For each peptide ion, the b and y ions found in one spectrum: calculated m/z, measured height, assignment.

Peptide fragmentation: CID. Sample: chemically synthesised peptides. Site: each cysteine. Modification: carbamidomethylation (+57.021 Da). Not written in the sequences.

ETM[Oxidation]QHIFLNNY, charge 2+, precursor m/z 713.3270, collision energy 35
296.124	36	y2
410.167	50	y3
506.192	14	b4
508.747	5	b8²⁺
523.251	50	y4
524.764	9	y8²⁺
565.769	14	b9²⁺
598.282	5	y9²⁺
622.790	76	b10²⁺
643.250	9	b5
648.806	3	y10²⁺
670.320	38	y5
756.334	52	b6
783.404	7	y6
903.403	84	b7
920.462	7	y7
1016.487	100	b8
1048.521	5	y8
1130.530	62	b9
1195.556	3	y9
1244.573	3	b10

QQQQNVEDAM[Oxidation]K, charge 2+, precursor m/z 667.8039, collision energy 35
257.124	12	b2
294.148	12	y2
365.185	12	y3
480.212	59	y4
539.745	24	y9²⁺
603.775	12	y10²⁺
609.255	100	y5
627.284	53	b5
708.323	35	y6
822.366	65	y7
950.425	24	y8
1078.483	18	y9

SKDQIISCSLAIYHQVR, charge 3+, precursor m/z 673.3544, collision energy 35
216.134	4	b2
270.156	3	y4²⁺
274.187	3	y2
331.161	4	b3
343.198	2	b6²⁺
351.688	6	y5²⁺
402.246	9	y3
408.230	5	y6²⁺
443.748	6	y7²⁺
459.220	3	b4
500.290	4	y8²⁺
510.245	3	b9²⁺
539.305	29	y4
543.806	4	y9²⁺
566.787	2	b10²⁺
572.304	9	b5
602.306	10	b11²⁺
623.822	4	y10²⁺
658.848	6	b12²⁺
685.388	10	b6
702.368	44	y5
723.880	26	y12²⁺
740.379	2	b13²⁺
772.420	5	b7
780.422	25	y13²⁺
808.909	8	b14²⁺
815.452	26	y6
844.451	26	y14²⁺
872.938	6	b15²⁺
886.489	24	y7
901.965	100	y15²⁺
922.472	9	b16²⁺
932.451	2	b8
999.573	4	y8
1019.483	4	b9
1086.605	4	y9
1132.567	3	b10
1203.604	7	b11
1246.636	1	y10
1316.688	3	b12
1333.668	3	y11
1479.751	1	b13

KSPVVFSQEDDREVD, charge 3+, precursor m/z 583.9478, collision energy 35
233.113	2	y2
437.245	2	b8²⁺
501.766	7	b9²⁺
503.210	2	y8²⁺
511.324	4	b5
518.257	2	y4
546.726	3	y9²⁺
559.280	2	b10²⁺
620.260	3	y10²⁺
633.284	1	y5
658.392	3	b6
669.794	1	y11²⁺
694.844	2	b12²⁺
745.424	1	b7
748.311	5	y6
759.365	56	b13²⁺
808.899	100	b14²⁺
811.371	2	y14²⁺
877.353	3	y7

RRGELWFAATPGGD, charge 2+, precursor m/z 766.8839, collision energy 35
248.088	3	y3
313.210	11	b2
345.140	78	y4
370.231	6	b3
446.188	23	y5
473.256	14	b7²⁺
499.274	15	b4
508.775	29	b8²⁺
517.225	6	y6
544.293	29	b9²⁺
588.262	8	y7
594.817	97	b10²⁺
612.358	12	b5
643.344	25	b11²⁺
671.854	23	b12²⁺
700.365	100	b13²⁺
735.331	42	y8
798.437	12	b6
921.410	6	y9
945.505	15	b7
1016.542	11	b8
1034.494	3	y10
1087.580	14	b9
1188.627	5	b10
1220.558	2	y12
1285.680	3	b11
1376.659	3	y13

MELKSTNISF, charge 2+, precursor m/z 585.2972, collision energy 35
166.086	3	y1
253.118	52	y2
261.090	17	b2
295.154	7	b5²⁺
366.202	7	y3
374.174	14	b3
402.700	2	b7²⁺
459.242	24	b8²⁺
480.245	12	y4
502.269	22	b4
502.758	100	b9²⁺
519.777	3	y9²⁺
589.301	2	b5
668.325	5	y6
690.349	8	b6
796.420	12	y7
804.392	16	b7
909.504	32	y8
917.476	84	b8
1004.508	24	b9
1038.547	4	y9